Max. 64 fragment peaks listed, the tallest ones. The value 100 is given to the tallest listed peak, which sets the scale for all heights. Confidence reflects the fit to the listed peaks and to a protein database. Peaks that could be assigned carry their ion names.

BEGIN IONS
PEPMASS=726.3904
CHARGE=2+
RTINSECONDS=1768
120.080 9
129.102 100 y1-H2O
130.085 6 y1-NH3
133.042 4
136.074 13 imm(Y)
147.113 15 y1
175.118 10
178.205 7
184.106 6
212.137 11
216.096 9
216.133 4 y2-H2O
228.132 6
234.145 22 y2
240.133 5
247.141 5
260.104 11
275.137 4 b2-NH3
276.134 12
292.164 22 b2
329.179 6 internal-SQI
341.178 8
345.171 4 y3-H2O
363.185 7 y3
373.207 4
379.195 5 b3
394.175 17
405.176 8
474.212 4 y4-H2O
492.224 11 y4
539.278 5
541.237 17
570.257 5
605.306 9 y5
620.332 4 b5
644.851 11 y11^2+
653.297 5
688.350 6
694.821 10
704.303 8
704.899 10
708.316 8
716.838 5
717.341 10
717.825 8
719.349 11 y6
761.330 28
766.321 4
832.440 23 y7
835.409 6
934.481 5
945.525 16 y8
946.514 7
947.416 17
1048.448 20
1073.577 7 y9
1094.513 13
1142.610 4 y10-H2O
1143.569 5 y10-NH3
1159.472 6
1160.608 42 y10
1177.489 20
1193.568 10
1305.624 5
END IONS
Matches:
1. YKSQILNLEESK, probability 99%
Mods: none
Molecular formula: C64H106N16O22
Precursor neutral mass: 1450.766 Da

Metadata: Conditions of this sample: run type: standard. Fragmented by HCD. These are synthetic peptides, not a digest.